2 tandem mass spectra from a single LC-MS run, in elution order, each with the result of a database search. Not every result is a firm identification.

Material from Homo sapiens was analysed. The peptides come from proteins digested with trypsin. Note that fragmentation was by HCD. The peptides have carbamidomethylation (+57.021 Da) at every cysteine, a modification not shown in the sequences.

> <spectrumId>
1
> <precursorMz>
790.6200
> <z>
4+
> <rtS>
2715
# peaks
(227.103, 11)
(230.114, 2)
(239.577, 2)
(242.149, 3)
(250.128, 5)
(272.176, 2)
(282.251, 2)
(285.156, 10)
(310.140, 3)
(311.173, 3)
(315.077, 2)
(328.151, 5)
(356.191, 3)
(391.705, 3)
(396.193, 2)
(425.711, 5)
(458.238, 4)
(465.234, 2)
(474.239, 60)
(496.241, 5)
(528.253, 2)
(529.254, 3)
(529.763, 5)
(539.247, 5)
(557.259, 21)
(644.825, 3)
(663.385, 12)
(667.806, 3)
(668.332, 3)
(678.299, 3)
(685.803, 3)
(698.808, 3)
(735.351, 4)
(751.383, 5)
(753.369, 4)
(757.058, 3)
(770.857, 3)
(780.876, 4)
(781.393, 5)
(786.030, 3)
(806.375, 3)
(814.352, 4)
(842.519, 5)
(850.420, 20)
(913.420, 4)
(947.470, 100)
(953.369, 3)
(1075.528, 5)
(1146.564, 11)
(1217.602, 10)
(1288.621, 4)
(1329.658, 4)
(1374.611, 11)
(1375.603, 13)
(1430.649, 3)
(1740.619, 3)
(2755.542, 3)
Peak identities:
947.470 → y9
474.239 → y9++
850.420 → y8
227.103 → internal-PE
1146.564 → y11
1217.602 → y12
285.156 → internal-GQV
751.383 → y16++
529.763 → y10-NH3++
425.711 → y8++
1075.528 → y10
328.151 → internal-PET
753.369 → y7
458.238 → y4
1288.621 → y13
735.351 → y7-H2O
644.825 → y13++
529.254 → y10-H2O++
310.140 → internal-PET-H2O
356.191 → internal-GQVA
242.149 → internal-VAA
465.234 → y9-H2O++
Leading candidate: GMPETTQ(deam)PDKQCGQVAAAAAAQPPASHGPER
Match probability: 30%
Alternatives: GMPETTQPDKQCGQ(deam)VAAAAAAQPPASHGPER (25%); GMPETTQPDKQ(deam)CGQVAAAAAAQPPASHGPER (25%); GMPETTQPDKQCGQVAAAAAAQPPASHGPER picked at isotope +1 (10%)
Taxon: Homo sapiens

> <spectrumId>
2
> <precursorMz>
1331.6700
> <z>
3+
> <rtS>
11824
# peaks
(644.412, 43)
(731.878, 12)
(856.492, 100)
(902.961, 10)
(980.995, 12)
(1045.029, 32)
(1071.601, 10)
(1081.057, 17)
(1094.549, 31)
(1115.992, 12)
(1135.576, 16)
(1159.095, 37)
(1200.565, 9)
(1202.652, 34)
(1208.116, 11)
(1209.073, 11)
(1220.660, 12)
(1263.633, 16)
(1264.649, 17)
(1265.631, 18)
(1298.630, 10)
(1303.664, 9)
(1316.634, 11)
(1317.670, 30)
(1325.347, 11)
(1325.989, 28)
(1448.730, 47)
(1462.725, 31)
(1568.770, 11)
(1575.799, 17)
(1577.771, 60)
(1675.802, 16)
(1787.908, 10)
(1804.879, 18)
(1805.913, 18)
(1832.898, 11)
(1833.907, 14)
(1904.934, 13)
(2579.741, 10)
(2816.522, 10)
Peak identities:
856.492 → y8
1577.771 → y14
1448.730 → y13
644.412 → y6
1202.652 → y11
1045.029 → b17++
1462.725 → b12
1094.549 → b18++
1317.670 → y12
1265.631 → y22++
1804.879 → y16
1575.799 → b13
1135.576 → b9
1263.633 → b10
1833.907 → b15 13C
980.995 → b16++
731.878 → b12++
1209.073 → y21++
1325.347 → p-H2O+++
1832.898 → b15
1208.116 → b20++
1316.634 → b11-H2O
1568.770 → b26++
902.961 → y16++
1071.601 → y10
1200.565 → y21-NH3++
Leading candidate: VHEEEIRELQAQLQEQQVQVEMDMSKPDLTAALR picked at isotope +1
Match probability: 90%
PTMs: none
Molecular formula: C168H279N49O59S2
Matched intensity: 74%
Taxon: Homo sapiens